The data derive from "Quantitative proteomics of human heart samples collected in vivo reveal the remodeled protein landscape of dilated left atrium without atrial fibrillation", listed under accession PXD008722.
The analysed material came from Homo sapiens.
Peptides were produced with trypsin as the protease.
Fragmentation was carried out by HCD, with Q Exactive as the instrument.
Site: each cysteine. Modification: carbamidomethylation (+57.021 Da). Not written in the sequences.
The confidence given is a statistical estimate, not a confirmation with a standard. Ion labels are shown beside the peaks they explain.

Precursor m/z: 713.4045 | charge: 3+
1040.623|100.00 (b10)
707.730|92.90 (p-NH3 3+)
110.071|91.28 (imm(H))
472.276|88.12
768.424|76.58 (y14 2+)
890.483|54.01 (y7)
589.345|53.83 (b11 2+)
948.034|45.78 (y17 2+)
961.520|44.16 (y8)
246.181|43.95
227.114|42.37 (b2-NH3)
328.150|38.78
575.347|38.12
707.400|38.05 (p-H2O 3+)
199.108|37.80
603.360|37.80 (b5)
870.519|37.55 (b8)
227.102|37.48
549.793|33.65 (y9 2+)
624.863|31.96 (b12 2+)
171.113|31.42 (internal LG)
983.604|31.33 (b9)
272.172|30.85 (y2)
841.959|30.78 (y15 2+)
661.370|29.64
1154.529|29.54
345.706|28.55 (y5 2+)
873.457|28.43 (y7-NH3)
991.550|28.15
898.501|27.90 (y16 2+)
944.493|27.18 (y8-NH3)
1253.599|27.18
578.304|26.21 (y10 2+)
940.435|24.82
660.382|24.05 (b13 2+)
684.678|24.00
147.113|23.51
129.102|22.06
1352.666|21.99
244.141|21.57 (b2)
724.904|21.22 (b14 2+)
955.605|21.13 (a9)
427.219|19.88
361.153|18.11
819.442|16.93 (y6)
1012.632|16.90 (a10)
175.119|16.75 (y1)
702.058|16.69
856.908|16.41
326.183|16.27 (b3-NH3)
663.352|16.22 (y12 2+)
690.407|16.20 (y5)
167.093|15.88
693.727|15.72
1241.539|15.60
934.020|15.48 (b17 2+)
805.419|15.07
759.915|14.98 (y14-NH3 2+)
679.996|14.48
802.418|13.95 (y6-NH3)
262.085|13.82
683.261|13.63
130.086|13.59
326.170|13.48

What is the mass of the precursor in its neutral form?
2137.192 Da, obtained as 3 × (m/z − 1.00728).

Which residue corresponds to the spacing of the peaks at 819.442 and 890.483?
They sit 71.041 apart, and that matches alanine (A) (residue mass 71.037).

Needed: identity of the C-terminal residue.
R, arginine.

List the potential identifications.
{"SRVLFPLGLGHAAEYVRPR": "99%"}
Likely also present: TPEVTCVVVDVSHEDPEVK, 3+, precursor 713.68. Ions: 147.113 = y1 | 199.108 = b2 | 246.181 = y2 | 328.150 = b3 | 427.219 = b4 | 472.276 = y4 | 940.435 = y8 | 1154.529 = y10 | 1253.599 = y11 | 1352.666 = y12